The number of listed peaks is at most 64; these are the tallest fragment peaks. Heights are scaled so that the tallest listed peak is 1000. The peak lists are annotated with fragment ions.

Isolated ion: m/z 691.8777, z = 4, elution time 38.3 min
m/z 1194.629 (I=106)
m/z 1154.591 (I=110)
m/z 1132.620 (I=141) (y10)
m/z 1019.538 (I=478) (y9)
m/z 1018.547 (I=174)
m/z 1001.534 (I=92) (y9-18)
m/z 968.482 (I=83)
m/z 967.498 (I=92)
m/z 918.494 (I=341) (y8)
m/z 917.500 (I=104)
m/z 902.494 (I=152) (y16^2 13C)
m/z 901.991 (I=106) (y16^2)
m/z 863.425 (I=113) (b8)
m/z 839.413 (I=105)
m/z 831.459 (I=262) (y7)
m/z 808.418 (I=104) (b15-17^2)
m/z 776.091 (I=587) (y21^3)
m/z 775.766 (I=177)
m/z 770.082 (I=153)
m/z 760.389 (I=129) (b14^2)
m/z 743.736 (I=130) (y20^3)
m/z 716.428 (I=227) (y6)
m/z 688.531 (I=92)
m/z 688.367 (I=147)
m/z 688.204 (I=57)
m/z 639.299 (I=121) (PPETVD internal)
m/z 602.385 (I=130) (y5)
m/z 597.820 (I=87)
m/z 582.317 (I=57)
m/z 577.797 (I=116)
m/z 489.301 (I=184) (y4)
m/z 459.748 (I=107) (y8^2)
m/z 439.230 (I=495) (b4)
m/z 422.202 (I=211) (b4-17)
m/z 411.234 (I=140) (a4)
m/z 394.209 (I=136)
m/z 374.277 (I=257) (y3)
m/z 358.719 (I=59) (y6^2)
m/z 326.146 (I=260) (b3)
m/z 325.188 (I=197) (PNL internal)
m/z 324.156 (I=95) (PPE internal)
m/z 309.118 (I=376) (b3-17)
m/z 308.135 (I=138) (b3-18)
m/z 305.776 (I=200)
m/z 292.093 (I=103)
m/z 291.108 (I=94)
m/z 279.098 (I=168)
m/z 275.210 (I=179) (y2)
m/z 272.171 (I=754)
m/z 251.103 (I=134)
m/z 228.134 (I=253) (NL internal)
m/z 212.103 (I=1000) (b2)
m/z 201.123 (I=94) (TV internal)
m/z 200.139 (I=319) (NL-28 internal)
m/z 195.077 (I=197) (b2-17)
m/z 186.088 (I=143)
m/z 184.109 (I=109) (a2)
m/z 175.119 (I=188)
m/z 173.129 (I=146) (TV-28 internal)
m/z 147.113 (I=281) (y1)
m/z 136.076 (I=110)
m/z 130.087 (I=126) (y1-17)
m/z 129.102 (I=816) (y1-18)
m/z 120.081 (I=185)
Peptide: NPNLPPETVDSLKNILTSN[Deamidated]NIDVKK (85%)
Mods: deamidation on N19
Error: +5.9 ppm
Intensity explained: 70%
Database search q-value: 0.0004
From protein: Apolipoprotein D (APOD, P05090)
Residues: 152-176
Taxon: Homo sapiens
Stretches of unproven order: N1-P2, P6-T8, D10-N14

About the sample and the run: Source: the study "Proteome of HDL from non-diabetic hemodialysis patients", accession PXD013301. Biological source: Homo sapiens. Recorded for this sample: material: HDL from plasma; clinical group: hemodialysis, non-diabetic. Enzymatic digestion was performed using trypsin. MS instrument: Q Exactive.